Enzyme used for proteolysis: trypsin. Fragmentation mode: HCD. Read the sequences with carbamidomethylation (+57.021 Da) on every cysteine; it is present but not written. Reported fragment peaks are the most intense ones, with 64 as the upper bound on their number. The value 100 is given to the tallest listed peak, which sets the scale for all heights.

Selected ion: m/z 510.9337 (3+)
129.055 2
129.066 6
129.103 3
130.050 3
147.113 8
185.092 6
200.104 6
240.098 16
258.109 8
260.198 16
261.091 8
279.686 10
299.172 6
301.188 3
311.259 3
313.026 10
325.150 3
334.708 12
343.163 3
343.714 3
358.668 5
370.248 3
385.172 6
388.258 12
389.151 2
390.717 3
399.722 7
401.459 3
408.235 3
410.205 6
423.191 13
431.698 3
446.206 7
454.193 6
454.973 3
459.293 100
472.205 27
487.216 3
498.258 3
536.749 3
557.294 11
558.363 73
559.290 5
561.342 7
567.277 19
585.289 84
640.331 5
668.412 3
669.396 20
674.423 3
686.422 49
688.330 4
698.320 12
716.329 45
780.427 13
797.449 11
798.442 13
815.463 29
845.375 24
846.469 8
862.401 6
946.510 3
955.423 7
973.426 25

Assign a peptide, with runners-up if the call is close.
SPSAQ[Deamidated]LMEQVAQLK
Certainty: confident

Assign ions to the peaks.
147.113 y1; 260.198 y2; 388.258 y3; 459.293 y4; 558.363 y5; 279.686 y5^2+; 686.422 y6; 343.714 y6^2+; 815.463 y7; 408.235 y7^2+; 946.510 y8; 185.092 b2; 343.163 b4; 472.205 b5; 585.289 b6; 716.329 b7; 845.375 b8; 973.426 b9; 129.103 y1-H2O; 370.248 y3-H2O; 669.396 y6-NH3; 797.449 y7-H2O; 798.442 y7-NH3; 399.722 y7-NH3^2+; 325.150 b4-H2O; 454.193 b5-H2O; 567.277 b6-H2O; 698.320 b7-H2O; 955.423 b9-H2O; 557.294 a6; 200.104 int. AQ; 240.098 int. EQ-H2O; 258.109 int. EQ; 261.091 int. ME; 299.172 int. QVA; 385.172 int. PSAQ[Deamidated]; 389.151 int. MEQ; 498.258 int. PSAQ[Deamidated]L

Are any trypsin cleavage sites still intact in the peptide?
No site was missed.

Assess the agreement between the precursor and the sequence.
A theoretical m/z of 510.9326 puts the error at +2.2 ppm.

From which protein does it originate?
Dynactin subunit 1 (DCTN1, Q14203), residues 1180 to 1193.

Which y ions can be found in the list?
y1, y2, y3, y4, y5, y6, y7 and y8.